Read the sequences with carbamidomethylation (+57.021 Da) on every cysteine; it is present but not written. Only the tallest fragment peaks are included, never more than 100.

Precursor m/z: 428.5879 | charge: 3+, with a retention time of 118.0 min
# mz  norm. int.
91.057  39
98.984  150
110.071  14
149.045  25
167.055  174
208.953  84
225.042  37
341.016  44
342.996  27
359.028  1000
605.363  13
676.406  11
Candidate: IPFHLAPFTIK (60%)
Precursor neutral mass: 1282.742 Da
Annotated peaks:
- immonium H, 110.071
- y(5), 605.363
- y(6), 676.406

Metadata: The material is from Caenorhabditis elegans. Recorded for this sample: material: whole animals, neuronal proteins labelled by TurboID; genotype: pkc-1(nj3) loss of function; pan-neuronal TurboID; time: young adult; extract: streptavidin-enriched proteins, total peptides. For digestion, trypsin was used. Mass spectrometer: Q Exactive HF. Fragmentation method: HCD.